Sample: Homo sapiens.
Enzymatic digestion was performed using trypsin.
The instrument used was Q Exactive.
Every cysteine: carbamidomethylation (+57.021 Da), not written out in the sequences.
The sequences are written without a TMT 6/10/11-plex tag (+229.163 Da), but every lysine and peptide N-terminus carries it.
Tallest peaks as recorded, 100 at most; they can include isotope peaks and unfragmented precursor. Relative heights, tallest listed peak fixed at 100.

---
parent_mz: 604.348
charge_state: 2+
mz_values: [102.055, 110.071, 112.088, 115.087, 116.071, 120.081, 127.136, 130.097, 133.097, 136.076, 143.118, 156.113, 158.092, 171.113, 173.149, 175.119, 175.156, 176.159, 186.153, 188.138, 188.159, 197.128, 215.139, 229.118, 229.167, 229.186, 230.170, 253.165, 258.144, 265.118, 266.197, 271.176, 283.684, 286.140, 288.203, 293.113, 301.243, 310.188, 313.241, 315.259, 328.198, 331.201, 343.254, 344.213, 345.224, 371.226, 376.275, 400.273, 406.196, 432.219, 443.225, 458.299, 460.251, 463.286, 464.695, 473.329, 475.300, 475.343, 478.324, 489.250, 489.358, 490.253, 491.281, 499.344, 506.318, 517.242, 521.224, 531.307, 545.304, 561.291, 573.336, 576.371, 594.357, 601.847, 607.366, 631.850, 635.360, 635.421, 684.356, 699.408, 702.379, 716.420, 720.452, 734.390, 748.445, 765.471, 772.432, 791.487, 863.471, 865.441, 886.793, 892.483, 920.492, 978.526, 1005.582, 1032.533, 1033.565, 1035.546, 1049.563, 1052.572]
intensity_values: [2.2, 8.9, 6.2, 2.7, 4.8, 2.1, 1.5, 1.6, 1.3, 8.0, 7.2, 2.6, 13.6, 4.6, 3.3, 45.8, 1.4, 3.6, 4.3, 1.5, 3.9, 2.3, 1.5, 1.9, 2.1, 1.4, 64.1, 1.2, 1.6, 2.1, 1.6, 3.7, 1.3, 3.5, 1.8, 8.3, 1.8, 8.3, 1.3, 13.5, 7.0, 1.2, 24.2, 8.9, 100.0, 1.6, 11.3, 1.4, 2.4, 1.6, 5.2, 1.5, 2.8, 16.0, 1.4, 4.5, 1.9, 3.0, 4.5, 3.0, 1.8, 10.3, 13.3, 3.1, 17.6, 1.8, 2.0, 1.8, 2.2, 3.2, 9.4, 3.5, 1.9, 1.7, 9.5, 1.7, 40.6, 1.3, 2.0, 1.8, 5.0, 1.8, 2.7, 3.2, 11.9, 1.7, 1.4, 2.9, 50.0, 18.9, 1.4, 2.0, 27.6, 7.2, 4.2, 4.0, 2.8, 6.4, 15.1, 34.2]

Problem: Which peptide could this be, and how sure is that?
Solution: LYELDGLR, 99%

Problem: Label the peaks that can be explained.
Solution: {"102.055": "E immonium", "112.088": "R-NH3 immonium", "127.136": "tag reporter", "136.076": "Y immonium", "143.118": "internal GL-CO", "158.092": "y1-NH3", "171.113": "internal GL", "175.119": "y1", "229.118": "internal LD", "230.170": "tag ion", "265.118": "internal YE-CO", "271.176": "y2-NH3", "286.140": "internal LDG", "288.203": "y2", "293.113": "internal YE", "315.259": "a1", "328.198": "y3-NH3", "343.254": "b1", "345.224": "y3", "406.196": "internal YEL", "443.225": "y4-NH3", "460.251": "y4", "478.324": "a2", "506.318": "b2", "521.224": "internal YELD", "573.336": "y5", "607.366": "a3", "635.360": "b3", "702.379": "y6", "720.452": "a4", "748.445": "b4", "863.471": "b5", "865.441": "y7", "920.492": "b6"}

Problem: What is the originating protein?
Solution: Ubiquitin carboxyl-terminal hydrolase isozyme L5 (UCHL5, Q9Y5K5), residues 175 to 182.

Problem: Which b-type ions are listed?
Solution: b1, b2, b3, b4, b5 and b6.

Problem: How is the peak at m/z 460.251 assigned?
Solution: m/z 460.251 represents y4, namely the last 4 residues (DGLR), charge 1+.

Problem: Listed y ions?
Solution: y1, y2, y3, y4, y5, y6 and y7.